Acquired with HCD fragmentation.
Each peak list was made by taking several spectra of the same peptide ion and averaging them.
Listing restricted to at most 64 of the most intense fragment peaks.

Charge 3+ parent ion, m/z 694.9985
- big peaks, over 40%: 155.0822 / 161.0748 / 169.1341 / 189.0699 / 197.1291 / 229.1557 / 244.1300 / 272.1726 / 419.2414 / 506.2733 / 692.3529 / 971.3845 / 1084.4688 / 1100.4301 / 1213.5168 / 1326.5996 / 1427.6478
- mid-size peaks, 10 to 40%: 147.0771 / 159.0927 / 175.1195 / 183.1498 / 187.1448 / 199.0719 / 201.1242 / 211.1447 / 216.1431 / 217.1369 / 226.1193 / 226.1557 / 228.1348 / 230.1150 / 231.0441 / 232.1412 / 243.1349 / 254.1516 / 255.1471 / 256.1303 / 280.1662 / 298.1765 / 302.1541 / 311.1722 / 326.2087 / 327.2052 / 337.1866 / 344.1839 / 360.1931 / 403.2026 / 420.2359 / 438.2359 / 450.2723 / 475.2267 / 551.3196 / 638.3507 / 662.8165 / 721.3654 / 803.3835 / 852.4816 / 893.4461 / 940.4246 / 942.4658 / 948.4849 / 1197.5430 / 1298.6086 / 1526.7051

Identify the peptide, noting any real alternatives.
GMLTGPVTILC(gsh)WSFPR
Confidence: 99%
Other possibilities: none in contention

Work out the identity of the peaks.
155.08 [internal GP] | 159.09 [imm W] | 161.07 [a2] | 169.13 [internal PV-CO] | 175.12 [y1] | 189.07 [b2] | 197.13 [internal PV] | 201.12 [internal VT] | 254.15 [internal GPV] | 255.15 [y2-NH3] | 256.13 [internal TGP] | 272.17 [y2] | 280.17 [internal PVT-H2O] | 298.18 [internal PVT] | 302.15 [b3] | 403.20 [b4] | 419.24 [y3] | 506.27 [y4] | 692.35 [y5] | 803.38 [y11-H2O^2+] | 1100.43 [y6] | 1213.52 [y7] | 1326.60 [y8] | 1427.65 [y9] | 1526.71 [y10]

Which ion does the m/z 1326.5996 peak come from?
m/z 1326.5996, ion y8, the last 8 residues (ILCWSFPR), charge 1+.

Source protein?
5-methyltetrahydropteroyltriglutamate--homocysteine methyltransferase (metE, P25665), residues 550 to 565.

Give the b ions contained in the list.
b2, b3 and b4.